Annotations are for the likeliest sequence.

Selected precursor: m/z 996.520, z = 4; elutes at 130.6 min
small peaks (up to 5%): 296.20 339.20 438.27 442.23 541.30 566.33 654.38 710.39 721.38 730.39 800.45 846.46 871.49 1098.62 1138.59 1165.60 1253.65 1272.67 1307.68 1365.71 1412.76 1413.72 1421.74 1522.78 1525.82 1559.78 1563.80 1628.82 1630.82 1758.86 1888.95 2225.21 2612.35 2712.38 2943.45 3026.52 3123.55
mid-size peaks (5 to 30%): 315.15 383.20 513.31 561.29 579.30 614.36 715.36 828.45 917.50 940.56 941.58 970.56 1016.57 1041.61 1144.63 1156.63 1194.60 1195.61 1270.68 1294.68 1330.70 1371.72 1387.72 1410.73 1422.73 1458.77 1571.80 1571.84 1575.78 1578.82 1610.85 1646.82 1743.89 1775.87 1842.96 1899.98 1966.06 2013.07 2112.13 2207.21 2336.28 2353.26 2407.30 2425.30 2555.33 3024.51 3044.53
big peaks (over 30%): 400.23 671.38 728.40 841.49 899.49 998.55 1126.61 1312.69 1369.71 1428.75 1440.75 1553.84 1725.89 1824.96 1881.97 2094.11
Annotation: none
Rank 1: no confident match

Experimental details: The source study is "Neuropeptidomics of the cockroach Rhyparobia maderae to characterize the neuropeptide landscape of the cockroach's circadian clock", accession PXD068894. Experimental condition: organism: Rhyparobia maderae; material: brain and retrocerebral complex; health: healthy adult male; extract: 50% methanol, 1% formic acid. The sample was digested using trypsin. The mass spectrometer used for acquisition was Q Exactive Plus.